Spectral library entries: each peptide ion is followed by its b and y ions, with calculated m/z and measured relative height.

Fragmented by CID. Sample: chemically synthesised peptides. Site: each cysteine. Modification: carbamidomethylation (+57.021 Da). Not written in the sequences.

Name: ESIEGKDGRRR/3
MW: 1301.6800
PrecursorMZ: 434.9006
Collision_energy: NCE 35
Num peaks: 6
175.12 26 y1
272.67 894 y4++
422.75 999 y7++
487.32 79 y3
544.34 53 y4
759.35 158 b7

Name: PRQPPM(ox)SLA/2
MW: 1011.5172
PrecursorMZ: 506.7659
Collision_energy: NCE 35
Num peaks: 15
203.14 20 y2
254.16 120 b2
362.18 80 b6++
382.22 90 b3
405.70 90 b7++
437.21 20 y4
458.24 40 y8++
462.24 999 b8++
479.27 40 b4
534.26 20 y5
631.31 80 y6
723.36 90 b6
759.37 40 y7
810.39 50 b7
923.48 20 b8

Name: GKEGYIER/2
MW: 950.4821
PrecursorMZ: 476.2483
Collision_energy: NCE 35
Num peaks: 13
175.12 70 y1
186.12 260 b2
304.16 80 y2
315.17 210 b3
372.19 40 b4
417.25 190 y3
447.74 110 y7++
535.25 80 b5
580.31 120 y4
637.33 889 y5
648.34 60 b6
766.37 999 y6
777.38 60 b7

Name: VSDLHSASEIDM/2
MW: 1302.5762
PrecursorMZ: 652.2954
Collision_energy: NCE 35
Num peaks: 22
265.09 300 y2
302.13 10 b3
378.17 70 y3
445.19 30 y8++
463.71 70 b9++
507.21 30 y4
520.26 140 b10++
552.28 70 b5
559.25 20 y10++
577.77 999 b11++
594.24 80 y5
602.76 20 y11++
639.31 20 b6
710.35 110 b7
752.31 40 y7
797.38 80 b8
889.37 30 y8
926.42 340 b9
1002.46 10 y9
1039.51 849 b10
1117.48 30 y10
1154.53 200 b11

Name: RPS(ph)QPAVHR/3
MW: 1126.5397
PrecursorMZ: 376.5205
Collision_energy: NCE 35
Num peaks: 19
175.12 100 y1
206.13 50 y3++
254.16 999 b2
275.11 120 b4++
290.17 629 y5++
312.18 280 y2
323.64 430 b5++
354.20 40 y6++
359.16 240 b6++
408.69 30 b7++
411.25 719 y3
421.16 30 b3
437.70 529 y7++
477.22 40 b8++
482.28 140 y4
486.23 20 y8++
549.22 360 b4
579.34 180 y5
717.31 70 b6

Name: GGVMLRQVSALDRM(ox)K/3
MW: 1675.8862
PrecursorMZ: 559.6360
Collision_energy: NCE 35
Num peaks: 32
214.12 114 b3
225.63 200 y3++
307.68 57 b6++
339.68 114 y5++
345.16 57 b4
371.71 86 b7++
375.20 114 y6++
418.72 200 y7++
421.24 86 b8++
450.25 285 y3
458.24 57 b5
464.76 86 b9++
468.25 86 y8++
500.27 171 b10++
532.28 371 y9++
565.28 86 y4
610.33 257 y10++
614.34 257 b6
666.87 342 y11++
678.36 342 y5
692.38 114 b13++
732.39 999 y12++
742.40 371 b7
749.40 314 y6
765.90 200 b14++
781.93 86 y13++
836.43 400 y7
841.47 200 b8
928.50 86 b9
935.50 29 y8
999.54 114 b10
1227.65 114 b12

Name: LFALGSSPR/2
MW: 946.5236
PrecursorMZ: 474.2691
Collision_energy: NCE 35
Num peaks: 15
261.16 400 b2
272.17 70 y2
332.20 400 b3
344.19 40 y7++
359.20 120 y3
417.73 260 y8++
445.28 470 b4
446.24 300 y4
502.30 110 b5
503.26 999 y5
589.33 60 b6
616.34 320 y6
676.37 40 b7
687.38 929 y7
834.45 30 y8

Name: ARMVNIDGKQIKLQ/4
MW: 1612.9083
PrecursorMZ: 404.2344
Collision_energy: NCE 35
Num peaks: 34
147.08 20 y1
228.15 40 b2
229.63 40 b4++
251.17 10 y4++
260.16 20 y2
272.18 40 y7+++
286.65 160 b5++
310.52 30 y8+++
315.20 20 y5++
329.18 260 b9+++
343.19 150 b6++
348.21 210 y9+++
359.19 100 b3
371.87 20 b10+++
379.25 20 y6++
386.23 210 y10+++
388.26 90 y3
407.76 110 y7++
452.26 10 b12+++
458.25 110 b4
462.93 20 y12+++
465.27 999 y8++
489.95 60 b13+++
493.27 30 b9++
501.34 90 y4
514.96 10 y13+++
521.82 320 y9++
557.30 40 b10++
572.30 220 b5
578.84 250 y10++
613.84 10 b11++
628.37 10 y11++
629.40 30 y5
685.38 10 b6

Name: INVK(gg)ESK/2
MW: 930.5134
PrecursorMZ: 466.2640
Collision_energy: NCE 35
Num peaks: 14
147.11 50 y1
228.13 599 b2
234.14 290 y2
327.20 160 b3
352.70 70 y5++
363.19 140 y3
393.21 20 b6++
409.72 719 y6++
569.34 120 b4
605.33 729 y4
698.38 290 b5
704.39 999 y5
785.42 120 b6
818.44 330 y6

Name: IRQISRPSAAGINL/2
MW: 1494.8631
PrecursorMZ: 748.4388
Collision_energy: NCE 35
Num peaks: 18
246.14 10 y2
270.19 30 b2
398.25 10 b3
469.78 20 b8++
487.29 20 y5
505.30 10 b9++
511.34 20 b4
540.82 20 b10++
569.33 40 b11++
598.37 20 b5
625.87 70 b12++
682.89 529 b13++
691.90 999 y13++
754.47 20 b6
898.51 20 y9
985.54 50 y10
1098.63 40 y11
1226.69 140 y12